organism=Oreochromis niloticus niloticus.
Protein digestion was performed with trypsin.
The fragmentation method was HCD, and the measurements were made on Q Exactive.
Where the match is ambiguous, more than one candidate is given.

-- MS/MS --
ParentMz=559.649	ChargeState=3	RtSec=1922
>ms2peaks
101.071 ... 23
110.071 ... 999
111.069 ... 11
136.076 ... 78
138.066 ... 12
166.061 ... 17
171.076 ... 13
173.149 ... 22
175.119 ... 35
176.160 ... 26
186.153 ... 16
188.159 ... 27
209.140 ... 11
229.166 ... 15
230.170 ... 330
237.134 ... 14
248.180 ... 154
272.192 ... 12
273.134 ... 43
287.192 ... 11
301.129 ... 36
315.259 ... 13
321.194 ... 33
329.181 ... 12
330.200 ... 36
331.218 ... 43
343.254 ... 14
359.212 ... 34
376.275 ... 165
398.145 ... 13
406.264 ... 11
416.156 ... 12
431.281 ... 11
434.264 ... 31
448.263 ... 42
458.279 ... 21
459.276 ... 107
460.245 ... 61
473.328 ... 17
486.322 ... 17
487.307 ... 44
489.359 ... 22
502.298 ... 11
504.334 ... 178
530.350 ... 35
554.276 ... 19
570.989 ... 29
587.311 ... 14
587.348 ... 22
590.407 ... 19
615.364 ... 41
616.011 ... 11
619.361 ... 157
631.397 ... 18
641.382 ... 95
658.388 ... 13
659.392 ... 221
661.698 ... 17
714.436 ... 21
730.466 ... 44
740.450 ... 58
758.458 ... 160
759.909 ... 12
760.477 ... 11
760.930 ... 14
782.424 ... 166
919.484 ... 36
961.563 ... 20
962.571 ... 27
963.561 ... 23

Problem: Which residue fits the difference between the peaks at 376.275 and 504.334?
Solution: Observed 128.059, residue mass 128.059, matched to glutamine (Q).

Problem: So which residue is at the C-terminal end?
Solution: Lysine (K)

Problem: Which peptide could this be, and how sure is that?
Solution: [TMT6plex]-TQVTVHYDQK[TMT6plex]
Estimated confidence: near certain, 99%

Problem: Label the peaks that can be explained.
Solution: [(376.28, "y_1"), (504.33, "y_2"), (619.36, "y_3"), (782.42, "y_4"), (919.48, "y_5"), (460.25, "y_5²⁺"), (331.22, "b_1"), (459.28, "b_2"), (659.39, "b_4"), (758.46, "b_5"), (448.26, "b_6²⁺"), (587.31, "b_8²⁺"), (486.32, "y_2-H2O"), (487.31, "y_2-NH3"), (641.38, "b_4-H2O"), (740.45, "b_5-H2O"), (431.28, "a_2"), (530.35, "a_3"), (631.40, "a_4"), (730.47, "a_5"), (209.14, "int(VH-CO)"), (237.13, "int(VH)"), (273.13, "int(HY-CO)"), (301.13, "int(HY)"), (329.18, "int(QVT)"), (416.16, "int(HYD)"), (101.07, "imm. Q"), (110.07, "imm. H"), (136.08, "imm. Y"), (230.17, "tag ion")]

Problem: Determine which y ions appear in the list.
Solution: y1, y2, y3, y4 and y5.